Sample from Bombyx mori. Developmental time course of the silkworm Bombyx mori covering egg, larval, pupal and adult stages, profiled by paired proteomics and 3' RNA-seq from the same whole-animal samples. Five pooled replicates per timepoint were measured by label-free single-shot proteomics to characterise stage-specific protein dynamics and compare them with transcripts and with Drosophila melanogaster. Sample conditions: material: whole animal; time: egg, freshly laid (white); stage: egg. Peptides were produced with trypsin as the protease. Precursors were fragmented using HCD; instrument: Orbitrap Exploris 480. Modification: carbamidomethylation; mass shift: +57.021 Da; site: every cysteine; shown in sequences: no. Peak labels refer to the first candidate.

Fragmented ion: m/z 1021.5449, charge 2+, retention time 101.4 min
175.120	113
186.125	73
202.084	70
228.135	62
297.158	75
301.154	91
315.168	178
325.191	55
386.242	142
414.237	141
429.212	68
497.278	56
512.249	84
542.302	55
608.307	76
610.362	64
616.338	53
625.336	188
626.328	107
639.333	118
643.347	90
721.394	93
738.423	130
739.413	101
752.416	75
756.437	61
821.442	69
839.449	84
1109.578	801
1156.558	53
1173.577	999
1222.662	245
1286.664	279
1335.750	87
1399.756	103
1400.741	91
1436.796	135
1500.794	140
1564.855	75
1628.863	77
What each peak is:
175.120  y1 +R
1173.577  y10
1286.664  y11 +I
1399.756  y12 +I
1500.794  y13 +T
1628.863  y14 +Q
315.168  b3 +ISN
414.237  b4 +V
542.302  b5 +Q
643.347  b6 +T
756.437  b7 +I
1109.578  y10-64
1156.558  y10-17
1222.662  y11-64
1335.750  y12-64
1436.796  y13-64
1564.855  y14-64
297.158  b3-18
625.336  b6-18
626.328  b6-17
738.423  b7-18
739.413  b7-17
386.242  a4
202.084  internal SN
228.135  internal VQ
301.154  internal SNV
429.212  internal SNVQ
Candidate: ISNVQTIIPALEM(+15.99)ANQQR (90%)
Modified residues: oxidation on M13
Elemental formula: C86H148N26O29S
Monoisotopic mass: 2041.0626 Da
Mass error: +6.2 ppm
Share of listed intensity explained: 82%
Cleavages seen: 7 of 17
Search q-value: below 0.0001
Source protein: Heat shock protein 60 (101741707, A0A8R2AFV9)
Species: Bombyx mori
Precursor neutral mass: 2041.075 Da
Residues the ladder does not order: I1-N3, P9-Q17